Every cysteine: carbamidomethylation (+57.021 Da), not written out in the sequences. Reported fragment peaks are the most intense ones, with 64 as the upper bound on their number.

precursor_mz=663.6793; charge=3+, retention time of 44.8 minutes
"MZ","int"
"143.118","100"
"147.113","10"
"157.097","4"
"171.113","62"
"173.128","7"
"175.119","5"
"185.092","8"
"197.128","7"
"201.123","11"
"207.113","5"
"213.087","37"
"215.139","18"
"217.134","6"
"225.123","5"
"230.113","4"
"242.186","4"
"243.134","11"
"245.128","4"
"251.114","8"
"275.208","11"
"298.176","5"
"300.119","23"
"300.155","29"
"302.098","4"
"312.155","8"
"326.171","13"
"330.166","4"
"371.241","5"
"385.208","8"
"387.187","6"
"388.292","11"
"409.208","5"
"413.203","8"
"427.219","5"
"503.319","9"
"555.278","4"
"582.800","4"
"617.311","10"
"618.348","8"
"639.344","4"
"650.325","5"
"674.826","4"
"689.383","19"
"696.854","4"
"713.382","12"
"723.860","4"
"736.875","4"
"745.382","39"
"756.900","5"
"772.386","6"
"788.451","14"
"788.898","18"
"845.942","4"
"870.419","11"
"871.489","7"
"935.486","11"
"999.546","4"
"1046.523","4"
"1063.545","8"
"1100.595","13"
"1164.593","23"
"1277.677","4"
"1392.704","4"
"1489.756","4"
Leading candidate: GLELSPDITQM(+15.99)VADDLKK (firm)
Formula: C85H145N21O31S
Theoretical neutral mass: 1988.0136 Da
From protein: Aspartokinase (Cthe_1375, A3DF78)
Location: 82-99
Protein's organism: Acetivibrio thermocellus
Precursor neutral mass: 1988.016 Da
Residues whose order the peaks leave open: G1-L2
Annotated peaks:
143.12,a2
147.11,y1
157.10,internal SP-CO
171.11,b2
173.13,internal LS-CO
185.09,internal SP
197.13,internal IT-H2O
201.12,internal LS
213.09,internal PD
215.14,internal IT
225.12,internal LE-H2O
230.11,internal TQ
242.19,internal LK
243.13,internal LE
275.21,y2
298.18,internal LSP
300.12,internal SPD
300.16,b3
302.10,internal ADD
312.16,internal ELS-H2O
326.17,internal PDI
330.17,internal ELS
388.29,y3
413.20,internal LSPD
427.22,internal ELSP
503.32,y4
555.28,internal PDITQ
582.80,y10++
618.35,y5
639.34,y11++
689.38,y6
696.85,y12++
713.38,y13-CH4SO++
736.88,y13-NH3++
745.38,y13++
756.90,y14-CH4SO++
788.45,y7
788.90,y14++
871.49,y8-CH4SO
935.49,y8
999.55,y9-CH4SO
1046.52,y9-NH3
1063.55,y9
1100.60,y10-CH4SO
1164.59,y10
1277.68,y11
1392.70,y12
1489.76,y13

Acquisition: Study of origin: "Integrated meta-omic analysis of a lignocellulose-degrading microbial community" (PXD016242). Experimental condition: organism: SEM1b microbial consortium (Ruminiclostridium thermocellum, Coprothermobacter proteolyticus, Methanothermobacter thermautotrophicus and others); material: cells from culture; medium: spruce cellulose medium; time: 23 h. Proteolytic enzyme: trypsin. MS/MS on Q Exactive, fragmentation by HCD.